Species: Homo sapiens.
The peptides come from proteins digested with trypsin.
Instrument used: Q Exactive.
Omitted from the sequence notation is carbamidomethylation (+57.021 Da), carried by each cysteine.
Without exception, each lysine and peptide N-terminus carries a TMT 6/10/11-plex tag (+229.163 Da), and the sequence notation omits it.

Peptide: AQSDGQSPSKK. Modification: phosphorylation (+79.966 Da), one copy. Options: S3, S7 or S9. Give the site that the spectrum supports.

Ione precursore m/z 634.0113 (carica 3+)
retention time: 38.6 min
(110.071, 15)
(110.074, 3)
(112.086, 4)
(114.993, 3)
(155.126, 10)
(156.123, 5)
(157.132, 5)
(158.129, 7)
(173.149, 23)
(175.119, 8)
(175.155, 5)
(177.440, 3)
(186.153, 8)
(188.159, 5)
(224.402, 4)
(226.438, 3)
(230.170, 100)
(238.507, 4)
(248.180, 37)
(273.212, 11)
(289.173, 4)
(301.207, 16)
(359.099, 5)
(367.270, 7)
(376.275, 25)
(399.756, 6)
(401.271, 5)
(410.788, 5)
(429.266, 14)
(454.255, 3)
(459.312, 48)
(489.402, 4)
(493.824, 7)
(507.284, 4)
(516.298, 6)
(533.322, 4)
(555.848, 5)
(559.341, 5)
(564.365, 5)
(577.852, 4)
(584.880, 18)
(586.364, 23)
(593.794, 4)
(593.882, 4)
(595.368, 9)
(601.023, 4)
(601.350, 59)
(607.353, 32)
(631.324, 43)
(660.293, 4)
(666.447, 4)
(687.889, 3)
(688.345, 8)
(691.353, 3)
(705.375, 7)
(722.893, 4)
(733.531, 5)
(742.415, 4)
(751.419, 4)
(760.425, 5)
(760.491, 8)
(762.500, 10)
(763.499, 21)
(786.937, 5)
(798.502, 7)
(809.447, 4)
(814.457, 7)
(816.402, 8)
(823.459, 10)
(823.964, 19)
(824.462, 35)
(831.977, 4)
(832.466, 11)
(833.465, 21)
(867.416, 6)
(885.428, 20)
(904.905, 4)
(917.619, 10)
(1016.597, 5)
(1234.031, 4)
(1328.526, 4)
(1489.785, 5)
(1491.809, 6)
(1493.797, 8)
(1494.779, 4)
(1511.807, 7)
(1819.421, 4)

Position of the modification: S7. Written out: AQSDGQS[Phospho]PSKK. What is seen for y3²⁺ at 410.788, y4²⁺ at 459.312 and y4 at 917.619 fits S7 and does not fit S9. Ion(s) b4 at 631.324, b5 at 688.345 and b6 at 816.402: match for S7, no match for S3.

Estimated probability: 0.99
Annotation:
* 230.170 = tag ion
* 601.350 = precursor-H3PO4³⁺
* 459.312 = y4²⁺
* 631.324 = b4
* 376.275 = y1
* 586.364 = y7-H3PO4²⁺
* 885.428 = b7-H3PO4
* 301.207 = b1
* 429.266 = b2
* 273.212 = a1
* 917.619 = y4
* 816.402 = b6
* 688.345 = b5
* 493.824 = y5-H3PO4²⁺
* 367.270 = y2²⁺
* 516.298 = b3
* 410.788 = y3²⁺
* 733.531 = y2
* 401.271 = a2
* 751.419 = y10-H3PO4²⁺